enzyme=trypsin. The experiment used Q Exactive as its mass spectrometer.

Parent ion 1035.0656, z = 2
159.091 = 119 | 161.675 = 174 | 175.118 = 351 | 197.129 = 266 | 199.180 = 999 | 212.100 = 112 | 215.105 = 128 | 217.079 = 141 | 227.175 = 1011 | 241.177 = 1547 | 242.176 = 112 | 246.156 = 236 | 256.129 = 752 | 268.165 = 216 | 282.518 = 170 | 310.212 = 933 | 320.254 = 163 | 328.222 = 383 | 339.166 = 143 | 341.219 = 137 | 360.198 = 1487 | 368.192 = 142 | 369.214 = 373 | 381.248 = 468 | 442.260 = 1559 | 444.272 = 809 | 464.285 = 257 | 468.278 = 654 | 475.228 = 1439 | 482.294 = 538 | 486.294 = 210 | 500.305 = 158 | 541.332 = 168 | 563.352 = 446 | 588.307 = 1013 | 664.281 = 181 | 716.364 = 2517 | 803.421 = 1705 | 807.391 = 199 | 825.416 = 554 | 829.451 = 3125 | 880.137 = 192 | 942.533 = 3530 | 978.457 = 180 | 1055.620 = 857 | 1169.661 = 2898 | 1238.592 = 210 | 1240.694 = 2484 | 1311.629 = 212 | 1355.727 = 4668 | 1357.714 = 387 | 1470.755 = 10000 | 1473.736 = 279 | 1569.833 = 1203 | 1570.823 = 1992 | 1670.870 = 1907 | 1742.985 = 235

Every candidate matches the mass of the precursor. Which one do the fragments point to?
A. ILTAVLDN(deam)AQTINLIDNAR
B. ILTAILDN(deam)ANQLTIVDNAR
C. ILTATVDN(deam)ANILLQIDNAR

C, that is, ILTATVDN(deam)ANILLQIDNAR. Compare the matched b and y ions: 8 for A, 7 for B and 17 for C.

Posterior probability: 99%
Fragment assignments: y1 = 175.118; a2 = 199.180; b2 = 227.175; y2 = 246.156; b3-H2O = 310.212; b3 = 328.222; int NIL = 341.219; y3 = 360.198; b4-H2O = 381.248; y4 = 475.228; b5-H2O = 482.294; b5 = 500.305; y5 = 588.307; y6 = 716.364; y7 = 829.451; y8 = 942.533; y9 = 1055.620; y10 = 1169.661; y12 = 1355.727; y13 = 1470.755; y14 = 1569.833; y14 isotope = 1570.823; y15 = 1670.870